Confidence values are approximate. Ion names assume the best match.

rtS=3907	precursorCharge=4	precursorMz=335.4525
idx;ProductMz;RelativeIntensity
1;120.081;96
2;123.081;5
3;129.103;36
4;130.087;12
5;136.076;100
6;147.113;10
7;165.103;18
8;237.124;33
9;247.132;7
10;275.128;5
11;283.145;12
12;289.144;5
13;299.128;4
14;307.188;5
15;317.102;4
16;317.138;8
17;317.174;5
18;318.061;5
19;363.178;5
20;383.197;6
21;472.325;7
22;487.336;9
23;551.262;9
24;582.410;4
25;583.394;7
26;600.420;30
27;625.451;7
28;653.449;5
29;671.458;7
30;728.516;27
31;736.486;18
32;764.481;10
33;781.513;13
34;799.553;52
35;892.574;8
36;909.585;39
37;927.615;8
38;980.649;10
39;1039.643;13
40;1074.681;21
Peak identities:
  147.113 y1 +K
  487.336 y4 +RAL
  600.420 y5 +I
  728.516 y6 +K
  799.553 y7 +A
  927.615 y8 +Q
  1074.681 y9 +F
  129.103 y1-H2O
  130.087 y1-NH3
  583.394 y5-NH3
  237.124 a2
  120.081 immonium F
  136.076 immonium Y
Best candidate: TYFQAKIRALK
Confidence: 99%
Molecular formula: C63H103N17O15 | Bond coverage: 7 of 10 | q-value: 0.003 | Order taken from the database: T1-Y2, R8-L10

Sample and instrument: Derived from Homo sapiens. Digestion protocol: none (no protease). MS/MS acquired on orbitrap.